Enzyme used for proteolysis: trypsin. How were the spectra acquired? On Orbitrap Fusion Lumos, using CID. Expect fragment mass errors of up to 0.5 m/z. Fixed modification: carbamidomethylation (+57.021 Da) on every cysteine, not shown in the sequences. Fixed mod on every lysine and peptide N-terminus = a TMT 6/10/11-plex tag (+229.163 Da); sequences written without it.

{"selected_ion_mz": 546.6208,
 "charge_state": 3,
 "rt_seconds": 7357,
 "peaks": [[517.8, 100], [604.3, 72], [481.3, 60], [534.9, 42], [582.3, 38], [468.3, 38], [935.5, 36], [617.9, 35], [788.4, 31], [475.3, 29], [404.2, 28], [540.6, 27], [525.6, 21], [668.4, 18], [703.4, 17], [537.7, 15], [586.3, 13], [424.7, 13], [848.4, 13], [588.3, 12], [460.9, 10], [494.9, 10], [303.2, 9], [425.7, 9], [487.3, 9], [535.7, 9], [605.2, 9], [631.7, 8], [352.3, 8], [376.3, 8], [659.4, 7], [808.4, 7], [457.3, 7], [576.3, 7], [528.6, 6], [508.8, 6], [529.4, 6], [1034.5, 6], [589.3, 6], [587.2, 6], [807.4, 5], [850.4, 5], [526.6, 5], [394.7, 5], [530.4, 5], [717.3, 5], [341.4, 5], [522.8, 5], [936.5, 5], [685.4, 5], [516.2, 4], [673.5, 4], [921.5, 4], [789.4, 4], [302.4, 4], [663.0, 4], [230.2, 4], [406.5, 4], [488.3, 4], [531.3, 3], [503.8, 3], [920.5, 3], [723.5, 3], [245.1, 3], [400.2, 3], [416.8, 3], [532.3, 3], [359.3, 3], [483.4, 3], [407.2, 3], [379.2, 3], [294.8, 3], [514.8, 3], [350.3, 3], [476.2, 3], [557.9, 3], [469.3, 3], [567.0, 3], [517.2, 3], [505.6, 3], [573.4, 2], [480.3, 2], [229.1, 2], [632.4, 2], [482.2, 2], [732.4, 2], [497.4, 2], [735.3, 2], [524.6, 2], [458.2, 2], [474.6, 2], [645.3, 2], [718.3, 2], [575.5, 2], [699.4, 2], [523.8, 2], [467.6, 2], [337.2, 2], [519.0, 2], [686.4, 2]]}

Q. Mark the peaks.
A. 303.2 = y2 +QR; 404.2 = y3 +T; 475.3 = y4 +A; 604.3 = y5 +E; 703.4 = y6 +V; 850.4 = y7 +F; 576.3 = y9²⁺ +WD; 400.2 = b2 +VA; 487.3 = b3 +S; 673.5 = b4 +W; 788.4 = b5 +D; 935.5 = b6 +F; 468.3 = b6²⁺; 1034.5 = b7 +V; 517.8 = b7²⁺; 582.3 = b8²⁺ +E; 617.9 = b9²⁺ +A; 668.4 = b10²⁺ +T; 457.3 = y4-H2O; 586.3 = y5-H2O; 540.6 = precursor-H2O³⁺; 476.2 = y4 isotope; 488.3 = b3 isotope; 587.2 = y5-H2O isotope; 605.2 = y5 isotope; 789.4 = b5 isotope; 936.5 = b6 isotope

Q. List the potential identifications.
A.
1) VASWDFVEATQR: 0.99

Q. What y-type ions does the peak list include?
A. y2, y3, y4, y5, y6, y7 and y9.

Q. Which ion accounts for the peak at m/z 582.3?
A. The identity of the m/z 582.3 peak is b8²⁺: the first 8 residues (VASWDFVE), charge 2+.

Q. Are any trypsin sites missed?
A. No site was missed.

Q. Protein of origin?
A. Mediator of RNA polymerase II transcription subunit 13 (MED13, Q9UHV7), residues 410 to 421.